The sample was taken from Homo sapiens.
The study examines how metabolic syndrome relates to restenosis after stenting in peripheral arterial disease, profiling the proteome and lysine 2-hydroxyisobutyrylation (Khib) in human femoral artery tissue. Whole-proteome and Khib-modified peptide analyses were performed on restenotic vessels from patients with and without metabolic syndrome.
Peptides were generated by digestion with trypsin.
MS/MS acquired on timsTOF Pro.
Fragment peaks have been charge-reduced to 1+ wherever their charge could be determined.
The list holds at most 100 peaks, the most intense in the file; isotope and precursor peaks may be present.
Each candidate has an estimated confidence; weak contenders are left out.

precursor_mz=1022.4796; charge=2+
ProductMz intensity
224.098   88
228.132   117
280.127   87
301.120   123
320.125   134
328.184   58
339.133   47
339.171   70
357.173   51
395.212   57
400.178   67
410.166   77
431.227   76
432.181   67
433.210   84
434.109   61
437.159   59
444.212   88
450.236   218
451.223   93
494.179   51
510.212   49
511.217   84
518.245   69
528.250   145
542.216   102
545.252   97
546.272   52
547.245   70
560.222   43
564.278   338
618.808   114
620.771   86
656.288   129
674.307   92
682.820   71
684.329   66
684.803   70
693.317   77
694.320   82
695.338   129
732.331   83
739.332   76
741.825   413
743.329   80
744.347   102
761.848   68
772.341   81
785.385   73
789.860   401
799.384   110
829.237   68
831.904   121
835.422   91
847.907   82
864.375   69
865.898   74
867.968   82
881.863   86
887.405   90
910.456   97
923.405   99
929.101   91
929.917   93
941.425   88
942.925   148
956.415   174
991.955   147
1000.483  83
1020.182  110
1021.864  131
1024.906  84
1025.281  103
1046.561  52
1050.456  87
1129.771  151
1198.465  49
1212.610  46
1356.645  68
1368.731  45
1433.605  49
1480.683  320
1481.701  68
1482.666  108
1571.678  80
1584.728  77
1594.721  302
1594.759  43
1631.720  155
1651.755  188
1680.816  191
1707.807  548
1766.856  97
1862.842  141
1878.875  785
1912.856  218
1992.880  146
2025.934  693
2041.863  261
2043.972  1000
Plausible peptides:
  INESTQNWHQLENIGNF 99%
Formula: C89H130N26O30
Calculated mass: 2042.9446 Da
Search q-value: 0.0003
Source protein: Calponin-1 (CNN1, P51911)
Location: 75-91
Species: Homo sapiens
Precursor neutral mass: 2042.945 Da
Specificity: one end was not made by the enzyme
Marked peaks: [(280.127, "y2"), (450.236, "y4"), (564.278, "y5"), (693.317, "y6"), (228.132, "b2"), (357.173, "b3"), (444.212, "b4"), (545.252, "b5"), (1480.683, "b12"), (1594.721, "b13"), (1707.807, "b14"), (1878.875, "b16"), (320.125, "y3-NH3"), (433.210, "y4-NH3"), (547.245, "y5-NH3"), (1482.666, "y12-NH3"), (1912.856, "y16-H2O"), (339.171, "b3-H2O"), (656.288, "b6-NH3"), (956.415, "b8-NH3"), (732.331, "b12-NH3++")]